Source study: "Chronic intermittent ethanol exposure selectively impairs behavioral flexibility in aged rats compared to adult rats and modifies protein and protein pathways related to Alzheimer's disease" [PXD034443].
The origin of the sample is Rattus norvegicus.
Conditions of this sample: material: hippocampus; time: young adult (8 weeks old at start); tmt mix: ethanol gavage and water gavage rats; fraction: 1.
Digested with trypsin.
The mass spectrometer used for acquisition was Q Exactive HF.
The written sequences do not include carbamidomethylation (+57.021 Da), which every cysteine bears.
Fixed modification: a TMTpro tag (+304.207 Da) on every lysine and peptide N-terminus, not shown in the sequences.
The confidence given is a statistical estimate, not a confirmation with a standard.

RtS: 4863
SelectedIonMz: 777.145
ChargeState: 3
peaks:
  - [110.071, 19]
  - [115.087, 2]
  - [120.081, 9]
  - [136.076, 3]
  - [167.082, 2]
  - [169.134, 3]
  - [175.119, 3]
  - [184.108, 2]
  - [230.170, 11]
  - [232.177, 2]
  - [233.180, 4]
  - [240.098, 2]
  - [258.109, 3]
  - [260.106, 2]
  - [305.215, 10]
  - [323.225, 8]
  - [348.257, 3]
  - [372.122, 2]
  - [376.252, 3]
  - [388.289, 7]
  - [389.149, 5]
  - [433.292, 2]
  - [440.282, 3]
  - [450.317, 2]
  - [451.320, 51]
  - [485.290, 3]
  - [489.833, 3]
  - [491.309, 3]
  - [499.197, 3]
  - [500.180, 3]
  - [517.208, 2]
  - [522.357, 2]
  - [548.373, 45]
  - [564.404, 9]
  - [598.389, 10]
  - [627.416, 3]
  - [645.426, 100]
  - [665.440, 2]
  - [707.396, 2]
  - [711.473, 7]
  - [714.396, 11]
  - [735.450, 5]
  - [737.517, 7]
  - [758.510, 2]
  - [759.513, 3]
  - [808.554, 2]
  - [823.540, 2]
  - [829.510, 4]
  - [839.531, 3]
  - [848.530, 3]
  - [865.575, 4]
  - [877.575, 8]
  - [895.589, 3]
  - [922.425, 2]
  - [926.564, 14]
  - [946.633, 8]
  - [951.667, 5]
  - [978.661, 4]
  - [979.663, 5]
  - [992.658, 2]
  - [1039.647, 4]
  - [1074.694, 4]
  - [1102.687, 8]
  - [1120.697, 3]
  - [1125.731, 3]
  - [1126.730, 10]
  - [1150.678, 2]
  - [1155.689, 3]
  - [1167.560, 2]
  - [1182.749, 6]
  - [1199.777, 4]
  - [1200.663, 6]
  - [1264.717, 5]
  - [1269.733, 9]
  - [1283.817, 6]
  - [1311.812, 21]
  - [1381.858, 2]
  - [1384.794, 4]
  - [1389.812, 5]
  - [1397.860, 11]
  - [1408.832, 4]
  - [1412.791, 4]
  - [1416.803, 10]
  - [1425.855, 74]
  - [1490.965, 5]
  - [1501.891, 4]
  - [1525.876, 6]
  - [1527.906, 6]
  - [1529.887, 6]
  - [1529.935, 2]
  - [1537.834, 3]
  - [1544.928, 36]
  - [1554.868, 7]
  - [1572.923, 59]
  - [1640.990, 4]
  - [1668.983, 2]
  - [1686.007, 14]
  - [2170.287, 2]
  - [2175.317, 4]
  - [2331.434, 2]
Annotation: y1 at 451.320, y2 at 548.373, y3 at 645.426, y4 at 758.510, b1 at 737.517, b2 at 865.575, b2(2+) at 433.292, b3 at 978.661, b3(2+) at 489.833, b4 at 1125.731, b5 at 1182.749, y3-H2O at 627.416, immonium F at 120.081, whole tag at 305.215
Best candidate: KQIFGQNFIPPK - 0.99
Mods: only the fixed ones | Molecular formula: C92[13C]21H180N20[15N]6O25 | Explained intensity: 30% | Bond coverage: 9 of 11 | Organism: Rattus norvegicus | Order taken from the database: Q6-F8